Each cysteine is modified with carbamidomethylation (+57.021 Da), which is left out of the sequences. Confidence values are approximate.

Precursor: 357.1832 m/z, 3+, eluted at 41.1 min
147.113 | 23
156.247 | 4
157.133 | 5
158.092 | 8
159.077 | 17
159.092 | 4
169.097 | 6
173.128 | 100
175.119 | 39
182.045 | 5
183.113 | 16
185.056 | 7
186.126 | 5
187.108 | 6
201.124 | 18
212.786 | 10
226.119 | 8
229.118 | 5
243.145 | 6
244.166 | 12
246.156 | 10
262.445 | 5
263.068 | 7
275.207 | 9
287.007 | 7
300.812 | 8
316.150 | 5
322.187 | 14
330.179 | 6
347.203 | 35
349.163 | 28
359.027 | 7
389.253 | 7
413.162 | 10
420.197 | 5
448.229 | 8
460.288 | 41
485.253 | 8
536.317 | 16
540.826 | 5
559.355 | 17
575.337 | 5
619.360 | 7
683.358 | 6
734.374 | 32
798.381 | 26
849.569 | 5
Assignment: ASLDM[Oxidation]FNKK
Chance of being right: 99%
PTMs: oxidation on M5 | Molecular formula: C46H76N12O15S | Intensity explained: 19% | Source protein: Hydroxymethylglutaryl-CoA synthase, mitochondrial (Hmgcs2, P22791) | Position in protein: 359-367 | Organism: Rattus norvegicus | Residues the ladder does not order: A1-S2
Ions assigned:
147.113  y1
159.077  b2
244.166  a3
275.207  y2
389.253  y3
536.317  y4
619.360  y5-CH4SO
683.358  y5
798.381  y6

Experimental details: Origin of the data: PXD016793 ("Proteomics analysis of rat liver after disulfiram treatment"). Origin (species): Rattus norvegicus. The proteins had been digested by trypsin. MS2 spectra: HCD, acquired on Q Exactive.